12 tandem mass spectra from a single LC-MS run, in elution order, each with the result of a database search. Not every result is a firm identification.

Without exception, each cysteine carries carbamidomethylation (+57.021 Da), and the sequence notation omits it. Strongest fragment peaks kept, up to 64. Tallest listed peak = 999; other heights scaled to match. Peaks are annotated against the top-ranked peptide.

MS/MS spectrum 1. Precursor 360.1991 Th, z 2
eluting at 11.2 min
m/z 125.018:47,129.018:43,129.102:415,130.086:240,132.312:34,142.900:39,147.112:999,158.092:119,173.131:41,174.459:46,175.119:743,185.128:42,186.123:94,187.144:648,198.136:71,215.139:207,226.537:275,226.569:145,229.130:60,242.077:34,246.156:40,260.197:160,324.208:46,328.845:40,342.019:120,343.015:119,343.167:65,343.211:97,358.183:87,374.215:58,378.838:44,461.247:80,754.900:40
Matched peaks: -
Peptide call: no reliable match
Neutral mass: 718.384 Da

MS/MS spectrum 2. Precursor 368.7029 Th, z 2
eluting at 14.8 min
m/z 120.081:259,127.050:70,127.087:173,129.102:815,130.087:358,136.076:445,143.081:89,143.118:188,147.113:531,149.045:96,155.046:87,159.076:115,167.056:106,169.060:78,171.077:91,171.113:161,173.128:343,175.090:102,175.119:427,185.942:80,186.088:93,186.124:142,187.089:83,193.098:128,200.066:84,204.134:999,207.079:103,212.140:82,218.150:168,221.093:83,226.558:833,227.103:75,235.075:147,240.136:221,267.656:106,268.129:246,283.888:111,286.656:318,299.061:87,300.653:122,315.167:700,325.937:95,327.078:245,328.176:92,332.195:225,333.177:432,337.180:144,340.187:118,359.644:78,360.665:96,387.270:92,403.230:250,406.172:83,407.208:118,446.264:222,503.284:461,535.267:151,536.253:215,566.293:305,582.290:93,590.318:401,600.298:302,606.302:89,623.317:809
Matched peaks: 147.113 y1, 218.150 y2, 332.195 y3, 403.230 y4, 566.293 y5, 623.317 y6, 171.113 b2, 129.102 y1-H2O, 130.087 y1-NH3, 315.167 y3-NH3, 143.118 a2, 406.172 internal GYAN, 136.076 immonium Y
Peptide call: LGYANAK (fairly high)
Neutral mass: 735.391 Da; Stretches of unproven order: none

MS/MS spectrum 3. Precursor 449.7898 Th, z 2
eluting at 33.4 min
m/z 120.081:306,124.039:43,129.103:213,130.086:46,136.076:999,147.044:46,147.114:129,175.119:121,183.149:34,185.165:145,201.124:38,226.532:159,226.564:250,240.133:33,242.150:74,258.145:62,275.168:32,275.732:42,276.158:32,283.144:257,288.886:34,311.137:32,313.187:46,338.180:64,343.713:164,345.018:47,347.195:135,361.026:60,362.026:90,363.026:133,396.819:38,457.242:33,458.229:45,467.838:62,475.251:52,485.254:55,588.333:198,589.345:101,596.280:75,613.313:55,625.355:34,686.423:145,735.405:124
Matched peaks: -
Peptide call: unknown
Neutral mass: 897.565 Da

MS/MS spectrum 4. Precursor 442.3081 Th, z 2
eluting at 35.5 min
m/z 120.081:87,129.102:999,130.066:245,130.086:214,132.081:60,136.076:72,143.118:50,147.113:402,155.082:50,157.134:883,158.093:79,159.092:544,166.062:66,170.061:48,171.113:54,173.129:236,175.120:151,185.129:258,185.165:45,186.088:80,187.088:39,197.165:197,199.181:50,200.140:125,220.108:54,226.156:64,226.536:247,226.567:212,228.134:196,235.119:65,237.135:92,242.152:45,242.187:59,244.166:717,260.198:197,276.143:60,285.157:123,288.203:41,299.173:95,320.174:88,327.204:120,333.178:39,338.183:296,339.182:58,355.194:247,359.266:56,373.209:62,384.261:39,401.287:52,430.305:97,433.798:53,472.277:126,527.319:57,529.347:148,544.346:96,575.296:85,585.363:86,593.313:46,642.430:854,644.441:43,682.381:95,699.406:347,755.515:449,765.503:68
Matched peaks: 175.120 y1, 288.203 y2, 401.287 y3, 529.347 y4, 642.430 y5, 755.515 y6, 242.187 b2, 158.093 y1-NH3, 384.261 y3-NH3, 433.798 prec-NH3++
Peptide call: KILQLLR (fairly high)
Neutral mass: 882.602 Da; Stretches of unproven order: none
Probable second peptide in the scan: ALNLVEPK, 2+, precursor 442.27. Ions: 147.113 y1, 185.129 b2, 244.166 y2, 299.173 b3, 373.209 y3, 472.277 y4, 585.363 y5, 699.406 y6

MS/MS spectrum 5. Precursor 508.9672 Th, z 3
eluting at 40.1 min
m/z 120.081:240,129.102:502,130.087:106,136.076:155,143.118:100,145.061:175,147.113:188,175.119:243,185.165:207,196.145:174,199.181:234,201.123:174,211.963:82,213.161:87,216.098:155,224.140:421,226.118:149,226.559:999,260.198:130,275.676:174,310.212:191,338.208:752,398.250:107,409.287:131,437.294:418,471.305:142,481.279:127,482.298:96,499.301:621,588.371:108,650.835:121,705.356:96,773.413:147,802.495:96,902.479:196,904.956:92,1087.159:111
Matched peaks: 147.113 y1, 260.198 y2, 588.371 y5, 398.250 b4, 499.301 b5, 129.102 y1-H2O, 130.087 y1-NH3, 120.081 b2-NH3++, 471.305 a5
Peptide call: RVAATPQNVTNLIK (fairly high)
Neutral mass: 1523.880 Da; Stretches of unproven order: R1-A4, P6-V9, T10-L12

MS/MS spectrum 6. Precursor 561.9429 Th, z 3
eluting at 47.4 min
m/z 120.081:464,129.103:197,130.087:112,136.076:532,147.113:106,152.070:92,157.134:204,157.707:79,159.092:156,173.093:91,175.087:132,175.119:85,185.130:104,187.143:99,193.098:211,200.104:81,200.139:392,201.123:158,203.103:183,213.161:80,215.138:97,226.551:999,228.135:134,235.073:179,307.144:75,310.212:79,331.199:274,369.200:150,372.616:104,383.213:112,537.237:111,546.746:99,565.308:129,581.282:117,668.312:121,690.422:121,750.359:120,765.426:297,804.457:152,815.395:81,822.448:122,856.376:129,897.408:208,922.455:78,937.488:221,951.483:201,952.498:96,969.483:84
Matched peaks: -
Peptide call: unidentified
Neutral mass: 1682.807 Da

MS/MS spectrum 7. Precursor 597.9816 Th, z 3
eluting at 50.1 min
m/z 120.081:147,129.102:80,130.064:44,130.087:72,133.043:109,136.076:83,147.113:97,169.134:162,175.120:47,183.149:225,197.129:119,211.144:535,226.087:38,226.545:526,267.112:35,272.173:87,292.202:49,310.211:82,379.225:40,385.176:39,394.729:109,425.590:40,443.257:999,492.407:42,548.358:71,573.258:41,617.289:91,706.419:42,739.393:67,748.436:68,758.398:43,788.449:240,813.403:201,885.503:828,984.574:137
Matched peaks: 175.120 y1, 272.173 y2, 617.289 y5, 813.403 y7, 706.419 b6, 133.043 immonium C(cam), 136.076 immonium Y
Peptide call: KTVLYTLCPVTDEPR (fairly high)
Neutral mass: 1790.923 Da; Stretches of unproven order: K1-T6, L7-C8, P9-V10, T11-E13
Probable second peptide in the scan: LPVPPLASTTAK, 2+, precursor 597.86. Ions: 147.113 y1, 211.144 b2, 310.211 b3, 788.449 y8, 885.503 y9, 984.574 y10

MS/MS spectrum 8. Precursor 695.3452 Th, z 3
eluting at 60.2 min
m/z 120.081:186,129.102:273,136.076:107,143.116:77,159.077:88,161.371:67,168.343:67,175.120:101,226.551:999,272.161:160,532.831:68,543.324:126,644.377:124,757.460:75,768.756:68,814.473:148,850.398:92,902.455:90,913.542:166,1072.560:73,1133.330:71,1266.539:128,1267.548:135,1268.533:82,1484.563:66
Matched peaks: 1266.539 y11, 850.398 y15++, 159.077 b2, 272.161 b3, 543.324 b6, 129.102 y1-H2O, 120.081 immonium F, 136.076 immonium Y, 1267.548 y11 iso1
Peptide call: SALLSAFKPQYDDTDVEGK (fairly high)
Neutral mass: 2083.014 Da; Stretches of unproven order: S1-A2, S5-A6, F7-K8, P9-K19

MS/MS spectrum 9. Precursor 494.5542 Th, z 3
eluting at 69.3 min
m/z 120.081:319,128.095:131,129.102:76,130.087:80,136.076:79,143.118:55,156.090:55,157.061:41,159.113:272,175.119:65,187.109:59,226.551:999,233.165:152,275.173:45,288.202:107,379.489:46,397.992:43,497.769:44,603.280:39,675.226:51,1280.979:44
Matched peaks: -
Peptide call: not identified
Neutral mass: 1480.641 Da

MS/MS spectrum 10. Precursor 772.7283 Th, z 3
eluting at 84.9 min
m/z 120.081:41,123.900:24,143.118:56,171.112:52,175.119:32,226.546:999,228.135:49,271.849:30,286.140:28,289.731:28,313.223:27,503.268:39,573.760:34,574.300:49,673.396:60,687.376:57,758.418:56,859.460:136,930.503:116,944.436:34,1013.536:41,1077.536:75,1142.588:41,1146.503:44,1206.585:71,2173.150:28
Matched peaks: -
Peptide call: unassigned
Neutral mass: 2315.163 Da

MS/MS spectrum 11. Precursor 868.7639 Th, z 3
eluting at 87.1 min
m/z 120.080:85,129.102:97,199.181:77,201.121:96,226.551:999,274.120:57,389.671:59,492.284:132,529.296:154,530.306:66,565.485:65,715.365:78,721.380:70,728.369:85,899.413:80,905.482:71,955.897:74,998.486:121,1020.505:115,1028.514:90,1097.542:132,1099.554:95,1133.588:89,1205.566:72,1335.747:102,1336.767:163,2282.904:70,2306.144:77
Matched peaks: 492.284 y4, 905.482 y8, 1020.505 y9, 1133.588 y10, 899.413 b9, 998.486 b10, 1097.542 b11, 129.102 y1-H2O, 120.080 immonium F
Peptide call: AESADKPEAVVLCTLDADLNPTFK (fairly high)
Neutral mass: 2603.270 Da; Stretches of unproven order: A1-A9, L12-T14, A17-N20, P21-K24

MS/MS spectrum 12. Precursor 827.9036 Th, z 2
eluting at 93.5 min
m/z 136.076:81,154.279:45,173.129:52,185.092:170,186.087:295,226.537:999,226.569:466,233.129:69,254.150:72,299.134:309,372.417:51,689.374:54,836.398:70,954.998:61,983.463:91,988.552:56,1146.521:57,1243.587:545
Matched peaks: -
Peptide call: none found
Neutral mass: 1653.793 Da

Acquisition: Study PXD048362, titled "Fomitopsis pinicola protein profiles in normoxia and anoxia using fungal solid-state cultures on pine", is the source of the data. The sample is from Fomitopsis pinicola. Proteins were proteolysed with trypsin. The experiment used Orbitrap Exploris 480 as its mass spectrometer.